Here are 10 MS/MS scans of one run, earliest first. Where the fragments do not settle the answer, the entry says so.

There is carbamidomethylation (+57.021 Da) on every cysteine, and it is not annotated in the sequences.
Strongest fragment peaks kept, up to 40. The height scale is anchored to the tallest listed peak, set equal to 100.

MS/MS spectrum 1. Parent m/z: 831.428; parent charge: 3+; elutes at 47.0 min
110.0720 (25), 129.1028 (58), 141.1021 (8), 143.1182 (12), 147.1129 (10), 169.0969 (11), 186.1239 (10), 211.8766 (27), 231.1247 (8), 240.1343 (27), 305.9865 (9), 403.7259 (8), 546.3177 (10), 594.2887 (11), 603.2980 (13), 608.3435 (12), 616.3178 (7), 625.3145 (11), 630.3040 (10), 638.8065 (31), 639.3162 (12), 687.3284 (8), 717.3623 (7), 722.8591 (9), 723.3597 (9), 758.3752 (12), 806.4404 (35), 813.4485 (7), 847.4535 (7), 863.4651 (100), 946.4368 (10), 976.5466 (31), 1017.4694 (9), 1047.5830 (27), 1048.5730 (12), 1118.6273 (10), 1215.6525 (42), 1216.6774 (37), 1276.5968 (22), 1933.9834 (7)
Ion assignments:
ion	m/z
y1 +K	147.1129
y5	546.3177
y7 +PY	806.4404
y7(2+)	403.7259
y8 +G	863.4651
y9 +L	976.5466
y10 +A	1047.5830
y11 +A	1118.6273
y12 +P	1215.6525
y12(2+)	608.3435
b5	625.3145
b10(2+)	603.2980
b11 +A	1276.5968
b11(2+)	638.8065
b12(2+) +P	687.3284
b13(2+) +A	722.8591
b14(2+) +A	758.3752
y1-H2O	129.1028
b10-H2O(2+)	594.2887
b11-NH3(2+)	630.3040
int AP-CO	141.1021
int AP	169.0969
int APA	240.1343
imm. H	110.0720
b13(2+) M+1	723.3597
Rank 1: MKHEVIHTNDAPAALGPYSQAIK at M+1 - high, 90%
Theoretical neutral mass: 2490.2689 Da | Bonds covered: 10 of 22 | Species: Clostridioides difficile | Order not shown by the fragments: M1-V5, I6-D10, P17-Y18, S19-I22

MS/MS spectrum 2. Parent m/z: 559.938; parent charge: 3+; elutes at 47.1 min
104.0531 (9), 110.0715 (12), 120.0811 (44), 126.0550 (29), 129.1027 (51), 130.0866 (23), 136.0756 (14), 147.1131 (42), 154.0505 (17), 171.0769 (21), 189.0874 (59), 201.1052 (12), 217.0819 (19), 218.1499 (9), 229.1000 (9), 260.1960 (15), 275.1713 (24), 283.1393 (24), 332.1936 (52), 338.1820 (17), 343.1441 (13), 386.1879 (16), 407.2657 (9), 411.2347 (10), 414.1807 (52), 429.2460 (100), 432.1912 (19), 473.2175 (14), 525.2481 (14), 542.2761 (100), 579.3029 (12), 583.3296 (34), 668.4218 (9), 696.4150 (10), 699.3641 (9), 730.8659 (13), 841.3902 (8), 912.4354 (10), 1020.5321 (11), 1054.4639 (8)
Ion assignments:
ion	m/z
y1 +K	147.1131
y2 +L	260.1960
y3 +F	407.2657
y9	1020.5321
y10(2+) +H	579.3029
y13(2+) +GM[Oxidation]V	730.8659
b2 +SE	217.0819
y1-H2O	129.1027
y1-NH3	130.0866
a2	189.0874
imm. M	104.0531
imm. H	110.0715
imm. F	120.0811
Rank 1: SEGM[Oxidation]VHENEGALFLK at M+1 - high, 90%
Theoretical neutral mass: 1675.7876 Da | Bonds covered: 6 of 14 | Species: Clostridioides difficile | Order not shown by the fragments: S1-E2, G3-V5, E7-L12

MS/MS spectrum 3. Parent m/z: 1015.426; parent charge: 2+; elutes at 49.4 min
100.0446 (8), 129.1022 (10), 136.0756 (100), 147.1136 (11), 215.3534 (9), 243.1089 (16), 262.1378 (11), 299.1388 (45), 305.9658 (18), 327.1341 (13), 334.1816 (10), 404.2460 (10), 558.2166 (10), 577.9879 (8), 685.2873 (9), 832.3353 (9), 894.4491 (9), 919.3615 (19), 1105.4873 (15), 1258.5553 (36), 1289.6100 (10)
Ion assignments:
ion	m/z
y1 +K	147.1136
y2 +D	262.1378
y6	832.3353
y7 +S	919.3615
y10 +PEI	1258.5553
b2 +YY	327.1341
y1-H2O	129.1022
a2	299.1388
int NQ	243.1089
imm. Y	136.0756
Rank 1: YYNQDSPEISDYEYDK at M+1 - high, 90%
Theoretical neutral mass: 2027.8272 Da | Bonds covered: 6 of 15 | Species: Clostridioides difficile | Order not shown by the fragments: N3-S6, P7-I9, D11-Y14

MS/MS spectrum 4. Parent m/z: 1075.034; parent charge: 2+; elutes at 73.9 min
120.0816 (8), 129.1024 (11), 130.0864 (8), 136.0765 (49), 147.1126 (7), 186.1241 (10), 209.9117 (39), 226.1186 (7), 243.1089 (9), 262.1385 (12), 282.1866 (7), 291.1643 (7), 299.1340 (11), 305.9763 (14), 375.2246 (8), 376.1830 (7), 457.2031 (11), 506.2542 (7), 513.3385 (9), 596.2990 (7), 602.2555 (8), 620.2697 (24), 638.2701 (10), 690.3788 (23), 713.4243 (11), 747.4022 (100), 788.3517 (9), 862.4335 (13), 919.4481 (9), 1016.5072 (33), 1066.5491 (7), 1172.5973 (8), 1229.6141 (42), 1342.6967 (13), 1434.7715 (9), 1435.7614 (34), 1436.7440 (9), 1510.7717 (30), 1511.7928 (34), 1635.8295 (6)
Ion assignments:
ion	m/z
y1 +K	147.1126
y2 +D	262.1385
y3 +I	375.2246
y6 +PAF	690.3788
y7 +G	747.4022
y8 +N[Deamidated]	862.4335
y10 +PG	1016.5072
y12 +VG	1172.5973
y14 +IG	1342.6967
y16 +PA	1510.7717
b7	638.2701
b10 +PAI	919.4481
b14	1229.6141
y1-H2O	129.1024
y1-NH3	130.0864
b7-H2O	620.2697
b9-H2O	788.3517
int GPA	226.1186
int FID	376.1830
imm. F	120.0816
imm. Y	136.0765
Rank 1: AAYSSGTPAIGVGPGN[Deamidated]GPAFIDK at M+1 - high, 90%
Theoretical neutral mass: 2147.0535 Da | Bonds covered: 12 of 22 | Species: Clostridioides difficile | Order not shown by the fragments: A1-T7, P8-A9, V12-G13, P18-F20

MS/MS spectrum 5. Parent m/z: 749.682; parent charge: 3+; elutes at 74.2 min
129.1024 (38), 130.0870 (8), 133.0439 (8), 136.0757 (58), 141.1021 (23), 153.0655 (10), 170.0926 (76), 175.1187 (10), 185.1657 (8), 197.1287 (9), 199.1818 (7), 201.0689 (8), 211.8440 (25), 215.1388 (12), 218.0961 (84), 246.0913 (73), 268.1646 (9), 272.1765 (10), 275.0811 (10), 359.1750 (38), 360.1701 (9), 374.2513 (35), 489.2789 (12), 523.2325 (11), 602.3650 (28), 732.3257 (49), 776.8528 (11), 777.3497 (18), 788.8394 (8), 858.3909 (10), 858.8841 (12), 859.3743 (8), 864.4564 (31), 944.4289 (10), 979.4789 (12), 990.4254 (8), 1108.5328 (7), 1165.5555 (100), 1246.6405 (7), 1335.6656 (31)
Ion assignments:
ion	m/z
y1 +R	175.1187
y3 +KA	374.2513
y4 +D	489.2789
y5 +I	602.3650
y7 +FD	864.4564
y8 +D	979.4789
y9 +E	1108.5328
y10 +G	1165.5555
y12 +GI	1335.6656
y14(2+) +GC	776.8528
y15(2+) +Y	858.3909
y17(2+) +TA	944.4289
b2 +NM	246.0913
b3 +I	359.1750
a2	218.0961
int IT-H2O	197.1287
int IT	215.1388
int GCG	275.0811
imm. C(cam)	133.0439
imm. Y	136.0757
y14(2+) M+1	777.3497
Rank 1: NMITAYGCGIGEDFDIDKAR at M+1 - very high, 99%
Theoretical neutral mass: 2245.0144 Da | Bonds covered: 13 of 19 | Species: Clostridioides difficile | Order not shown by the fragments: N1-M2, T4-A5, G7-C8, G9-I10, F14-D15, K18-A19

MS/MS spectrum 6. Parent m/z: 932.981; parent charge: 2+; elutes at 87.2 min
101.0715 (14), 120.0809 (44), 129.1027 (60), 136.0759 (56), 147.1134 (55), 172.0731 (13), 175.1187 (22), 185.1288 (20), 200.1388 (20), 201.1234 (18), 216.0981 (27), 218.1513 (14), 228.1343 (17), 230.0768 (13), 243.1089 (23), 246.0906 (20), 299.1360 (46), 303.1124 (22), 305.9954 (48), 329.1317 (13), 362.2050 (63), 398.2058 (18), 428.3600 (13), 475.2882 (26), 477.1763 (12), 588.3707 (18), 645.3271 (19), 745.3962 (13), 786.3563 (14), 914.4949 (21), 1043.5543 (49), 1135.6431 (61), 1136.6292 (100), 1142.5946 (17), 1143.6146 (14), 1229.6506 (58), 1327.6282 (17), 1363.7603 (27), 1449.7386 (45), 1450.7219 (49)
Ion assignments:
ion	m/z
y1 +K	147.1134
y2 +A	218.1513
y4 +SG	362.2050
y5 +I	475.2882
y6 +L	588.3707
y11	1135.6431
y13 +N[Deamidated]I	1363.7603
b2 +MN	246.0906
b3 +G	303.1124
y1-H2O	129.1027
y2-H2O	200.1388
y2-NH3	201.1234
int NGA	243.1089
imm. Q	101.0715
imm. F	120.0809
Rank 1: MNGAQN[Deamidated]IGFETILISGAK - moderate, 75% or MNGAQNIGFETILISGAK at M+1 - very low, 10%
Either deamidation, or the instrument picked a heavier isotope.
Species: Clostridioides difficile
Looks chimeric with: SGATVGYSVEAVVNQLDR, charge 2, m/z 932.97; its peaks: y1 175.1187, b3 216.0981, y9 1043.5543, y11 1229.6506, y13 1449.7386

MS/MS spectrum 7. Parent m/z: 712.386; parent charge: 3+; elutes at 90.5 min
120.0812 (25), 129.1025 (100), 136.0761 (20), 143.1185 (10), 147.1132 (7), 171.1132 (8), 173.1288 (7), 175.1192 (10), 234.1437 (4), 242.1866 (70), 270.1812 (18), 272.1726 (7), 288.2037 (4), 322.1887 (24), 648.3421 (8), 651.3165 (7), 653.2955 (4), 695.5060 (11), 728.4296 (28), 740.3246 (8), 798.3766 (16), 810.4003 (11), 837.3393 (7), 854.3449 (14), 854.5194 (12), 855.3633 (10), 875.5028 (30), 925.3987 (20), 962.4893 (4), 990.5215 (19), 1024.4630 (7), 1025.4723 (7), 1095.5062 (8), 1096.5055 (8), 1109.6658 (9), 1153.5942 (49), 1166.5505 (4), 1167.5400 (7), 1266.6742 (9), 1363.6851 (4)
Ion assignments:
ion	m/z
y1 +R	175.1192
y2 +F	322.1887
y5 +ESD	653.2955
y6 +S	740.3246
y8 +AN	925.3987
y9 +V	1024.4630
y10 +A	1095.5062
y11 +A	1166.5505
b8	854.5194
b11 +LAA	1109.6658
y7-NH3	837.3393
imm. F	120.0812
y9 M+1	1025.4723
y10 M+1	1096.5055
Rank 1: KVTALINNLAAVANSESDFR at M+2 - high, 90%
Theoretical neutral mass: 2132.1226 Da | Bonds covered: 9 of 19 | Species: Clostridioides difficile | Order not shown by the fragments: K1-N8, A13-N14, E16-D18

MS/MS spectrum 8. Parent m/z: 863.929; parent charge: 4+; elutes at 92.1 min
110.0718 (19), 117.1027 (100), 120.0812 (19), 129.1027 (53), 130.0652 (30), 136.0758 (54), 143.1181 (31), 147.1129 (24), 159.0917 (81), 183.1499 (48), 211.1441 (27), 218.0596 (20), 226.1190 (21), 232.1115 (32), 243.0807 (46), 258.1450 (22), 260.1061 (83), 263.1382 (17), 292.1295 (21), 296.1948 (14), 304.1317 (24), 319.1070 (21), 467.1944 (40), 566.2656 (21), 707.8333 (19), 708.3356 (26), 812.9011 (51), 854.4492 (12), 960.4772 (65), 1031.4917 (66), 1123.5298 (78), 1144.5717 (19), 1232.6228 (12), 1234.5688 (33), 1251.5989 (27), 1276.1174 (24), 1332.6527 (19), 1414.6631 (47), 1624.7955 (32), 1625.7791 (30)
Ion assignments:
ion	m/z
y1 +K	147.1129
y8	960.4772
y9 +Y	1123.5298
y10 +Q	1251.5989
y11 +Y	1414.6631
y11(2+)	707.8333
y13 +PI	1624.7955
y13(2+)	812.9011
y22(2+)	1276.1174
y23(2+) +L	1332.6527
b2 +VC	260.1061
y1-H2O	129.1027
y2-NH3	258.1450
y10-NH3	1234.5688
a2	232.1115
int PI-CO	183.1499
int PI	211.1441
int CG	218.0596
int YQ	292.1295
int CGT	319.1070
imm. H	110.0718
imm. Y	136.0758
imm. W	159.0917
y11(2+) M+1	708.3356
Rank 1: VCGTTGVILSAHTSLGSWPIYQYGNEEQKQK at M+1 - high, 90%
Theoretical neutral mass: 3450.6878 Da | Bonds covered: 9 of 30 | Species: Clostridioides difficile | Order not shown by the fragments: V1-C2, G3-I8, S10-W18, P19-I20, G24-Q30

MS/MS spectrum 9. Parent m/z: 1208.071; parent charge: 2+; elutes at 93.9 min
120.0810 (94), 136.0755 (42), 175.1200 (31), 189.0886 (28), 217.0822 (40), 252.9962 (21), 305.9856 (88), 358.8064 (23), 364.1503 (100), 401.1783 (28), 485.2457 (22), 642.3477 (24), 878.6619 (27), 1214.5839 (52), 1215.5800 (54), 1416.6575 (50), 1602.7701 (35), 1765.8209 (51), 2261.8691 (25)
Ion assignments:
ion	m/z
y1 +R	175.1200
y3 +FY	485.2457
y10	1214.5839
y12 +N[Deamidated]S	1416.6575
y14 +SV	1602.7701
y15 +Y	1765.8209
b2 +SE	217.0822
b3 +F	364.1503
a2	189.0886
imm. F	120.0810
imm. Y	136.0755
y10 M+1	1215.5800
Rank 1: SEFVSVYSVN[Deamidated]SPEEFAGVFYR at M+1 - moderate, 75%

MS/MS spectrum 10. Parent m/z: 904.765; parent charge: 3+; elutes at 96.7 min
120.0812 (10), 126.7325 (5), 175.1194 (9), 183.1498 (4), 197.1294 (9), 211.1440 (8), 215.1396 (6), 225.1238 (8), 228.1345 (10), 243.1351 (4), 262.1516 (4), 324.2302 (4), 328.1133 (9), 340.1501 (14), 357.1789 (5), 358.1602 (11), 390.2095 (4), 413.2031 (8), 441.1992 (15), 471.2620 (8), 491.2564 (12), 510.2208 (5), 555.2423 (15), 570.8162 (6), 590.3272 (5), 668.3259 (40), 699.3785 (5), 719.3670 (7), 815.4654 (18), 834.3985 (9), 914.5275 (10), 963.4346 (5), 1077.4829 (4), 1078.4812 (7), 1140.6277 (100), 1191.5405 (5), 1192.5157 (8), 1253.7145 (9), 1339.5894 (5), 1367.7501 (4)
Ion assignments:
ion	m/z
y1 +R	175.1194
y2 +S	262.1516
y3 +Q	390.2095
y4 +T	491.2564
y5 +V	590.3272
y6 +E	719.3670
y7 +D	834.3985
y8 +E	963.4346
y9 +N	1077.4829
y10 +N[Deamidated]	1192.5157
y11 +F	1339.5894
b2 +EL	243.1351
b3 +D	358.1602
b2-H2O	225.1238
b3-H2O	340.1501
a2	215.1396
int IPL	324.2302
int PLIM[Oxidation]	471.2620
int PLIM[Oxidation]ID	699.3785
imm. F	120.0812
y9 M+1	1078.4812
Rank 1: ELDIPLIM[Oxidation]IDTTFN[Deamidated]NEDEVTQSR at M+2 - moderate, 70% or ELDIPLIM[Oxidation]IDTTFNN[Deamidated]EDEVTQSR at M+2 - very low, 15%

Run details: The sample analysed here came from Clostridioides difficile 630. Spore protein pellets in 8 M urea/100 mM NH4HCO3, sonicated, reduced (TCEP), alkylated (iodoacetamide), digested with Lys-C then trypsin, C18 desalted; nLC-1000 coupled to Q Exactive HF, DDA. The sample: strain: 630; material: spores; extract: total spore proteins, urea 8 M. enzyme=trypsin. Data were collected with HCD fragmentation on Q Exactive HF.